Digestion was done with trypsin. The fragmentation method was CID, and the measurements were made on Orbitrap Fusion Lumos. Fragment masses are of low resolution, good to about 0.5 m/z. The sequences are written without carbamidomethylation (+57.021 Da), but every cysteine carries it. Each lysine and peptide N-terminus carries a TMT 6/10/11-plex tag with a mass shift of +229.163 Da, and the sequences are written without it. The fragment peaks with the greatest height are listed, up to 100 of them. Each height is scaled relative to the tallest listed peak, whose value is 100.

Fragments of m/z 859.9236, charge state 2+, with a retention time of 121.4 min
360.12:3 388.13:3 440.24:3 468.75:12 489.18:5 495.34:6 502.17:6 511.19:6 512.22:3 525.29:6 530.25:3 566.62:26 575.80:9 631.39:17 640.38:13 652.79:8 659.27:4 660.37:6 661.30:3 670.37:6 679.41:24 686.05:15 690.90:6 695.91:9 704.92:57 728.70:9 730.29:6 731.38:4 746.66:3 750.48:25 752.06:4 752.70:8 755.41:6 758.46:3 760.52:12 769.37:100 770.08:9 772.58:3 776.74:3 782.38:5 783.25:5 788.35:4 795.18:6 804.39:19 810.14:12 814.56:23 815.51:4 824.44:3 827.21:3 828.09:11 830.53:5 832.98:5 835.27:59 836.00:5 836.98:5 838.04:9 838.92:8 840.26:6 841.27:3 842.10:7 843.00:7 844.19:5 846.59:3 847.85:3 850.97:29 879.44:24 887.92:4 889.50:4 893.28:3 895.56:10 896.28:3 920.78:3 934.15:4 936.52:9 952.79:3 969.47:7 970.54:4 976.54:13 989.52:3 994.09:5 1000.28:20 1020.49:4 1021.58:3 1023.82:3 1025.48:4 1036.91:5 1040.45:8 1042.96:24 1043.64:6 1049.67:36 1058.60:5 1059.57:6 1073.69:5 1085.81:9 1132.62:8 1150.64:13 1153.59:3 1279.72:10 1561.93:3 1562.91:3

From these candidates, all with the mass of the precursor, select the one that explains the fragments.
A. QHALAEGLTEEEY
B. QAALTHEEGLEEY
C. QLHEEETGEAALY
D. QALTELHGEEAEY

Answer: A (QHALAEGLTEEEY). Number of matched b and y ions: 22 for A, 5 for B, 3 for C and 6 for D.

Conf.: confident, 99%
Peaks accounted for:
  440.24 y3
  670.37 y5
  969.47 y8
  1040.45 y9
  1153.59 y10
  495.34 b2
  679.41 b4
  750.48 b5
  879.44 b6
  936.52 b7
  468.75 b7^2
  1049.67 b8
  1150.64 b9
  1279.72 b10
  640.38 b10^2
  704.92 b11^2
  769.37 b12^2
  1132.62 b9-H2O
  850.97 prec-H2O^2
  970.54 y8 13C